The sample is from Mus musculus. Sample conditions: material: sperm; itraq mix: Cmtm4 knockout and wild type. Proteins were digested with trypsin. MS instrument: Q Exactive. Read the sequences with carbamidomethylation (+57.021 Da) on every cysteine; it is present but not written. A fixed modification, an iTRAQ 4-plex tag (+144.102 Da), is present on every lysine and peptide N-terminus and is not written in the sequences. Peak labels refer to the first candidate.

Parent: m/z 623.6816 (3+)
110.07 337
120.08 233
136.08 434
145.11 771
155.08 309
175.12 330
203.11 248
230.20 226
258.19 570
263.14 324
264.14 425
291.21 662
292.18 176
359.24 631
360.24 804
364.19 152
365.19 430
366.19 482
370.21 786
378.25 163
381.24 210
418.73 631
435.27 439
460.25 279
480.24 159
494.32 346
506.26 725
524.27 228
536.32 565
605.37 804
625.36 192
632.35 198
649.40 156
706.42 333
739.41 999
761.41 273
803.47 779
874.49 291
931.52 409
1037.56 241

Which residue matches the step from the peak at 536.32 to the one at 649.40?
With a residue mass of 113.08, leucine or isoleucine (L/I) matches the gap of 113.08.

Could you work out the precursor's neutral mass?
From (m/z − 1.00728) × 3 we get 1868.023 Da.

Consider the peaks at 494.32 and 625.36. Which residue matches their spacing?
The gap comes to 131.04. The residue that fits is methionine (M), residue mass 131.04.

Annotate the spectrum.
110.07 [imm H], 145.11 [intact tag], 291.21 [y1], 370.21 [b5(2+)], 378.25 [y2], 381.24 [b2], 418.73 [b6(2+)], 435.27 [y3], 494.32 [b3], 536.32 [y4], 625.36 [b4], 649.40 [y5], 706.42 [y6], 739.41 [b5], 803.47 [y7]

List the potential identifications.
VHLMNPMVPGLTGSK
Probability correct: 99%
Next best: n/a

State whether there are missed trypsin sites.
Count: 0.

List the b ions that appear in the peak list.
b2, b3, b4, b5 and b6.